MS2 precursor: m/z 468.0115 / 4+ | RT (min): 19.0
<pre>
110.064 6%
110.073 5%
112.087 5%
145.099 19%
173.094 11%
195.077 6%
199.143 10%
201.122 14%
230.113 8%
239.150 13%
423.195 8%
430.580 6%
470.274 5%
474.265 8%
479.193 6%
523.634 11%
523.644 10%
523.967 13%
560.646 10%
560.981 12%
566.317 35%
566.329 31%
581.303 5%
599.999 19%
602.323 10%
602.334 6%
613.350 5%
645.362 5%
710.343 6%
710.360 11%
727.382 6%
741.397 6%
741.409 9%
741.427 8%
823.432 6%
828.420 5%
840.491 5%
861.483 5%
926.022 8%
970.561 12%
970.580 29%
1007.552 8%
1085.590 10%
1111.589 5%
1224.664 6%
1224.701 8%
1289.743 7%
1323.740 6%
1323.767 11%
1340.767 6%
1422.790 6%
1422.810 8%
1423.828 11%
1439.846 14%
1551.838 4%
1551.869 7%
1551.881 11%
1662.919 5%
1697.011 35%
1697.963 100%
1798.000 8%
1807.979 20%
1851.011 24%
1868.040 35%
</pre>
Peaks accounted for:
474.27,y4
602.32,y5 +Q
970.58,y8 +LVR
1085.59,y9 +D
1340.77,y11 +VR
1439.85,y12 +V
523.63,y13^3 +E
566.32,y14^3 +Q
1798.00,y15 +T
600.00,y15^3
173.09,b2 +AT
1111.59,b10
861.48,b15^2
741.40,y6-NH3
840.49,y7-NH3
1224.66,y10-NH3
1323.74,y11-NH3
1422.81,y12-NH3
1551.87,y13-NH3
145.10,a2
470.27,int(VVRD)
112.09,imm(R-NH3)
523.97,y13^3 13C
1423.83,y12-NH3 13C
Proposed peptide: ATQEVVRDLVRQGRLE - 0.99
Elemental formula: C78H137N27O26 | Precursor mass error: -3.2 ppm | Matched intensity: 34% | Bond coverage: 11 of 15 | Source protein: Lysosomal alpha-mannosidase (MAN2B1, O00754) | Protein's organism: Homo sapiens | Observed mass: 1868.017 Da | Residues the ladder does not order: V6-R7, L9-V10, G13-L15

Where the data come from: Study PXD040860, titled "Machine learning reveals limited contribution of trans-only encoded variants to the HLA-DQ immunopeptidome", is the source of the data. Species: Homo sapiens. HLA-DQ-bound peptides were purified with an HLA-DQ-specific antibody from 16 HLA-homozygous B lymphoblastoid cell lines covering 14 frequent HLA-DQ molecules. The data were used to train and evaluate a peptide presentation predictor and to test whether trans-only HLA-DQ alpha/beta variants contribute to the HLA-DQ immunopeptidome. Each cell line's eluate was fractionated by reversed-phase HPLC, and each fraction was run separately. Experimental condition: run type: fraction series; strain: IHW09100; material: HLA-homozygous B lymphoblastoid cells; medium: RPMI with 15% fetal bovine serum and sodium pyruvate; extract: HLA-DQ-bound peptides (SPVL3 antibody affinity eluate); fraction: RP-HPLC fraction 21. No protease step here; the peptides were measured undigested. Tandem mass spectra were obtained on TripleTOF 5600.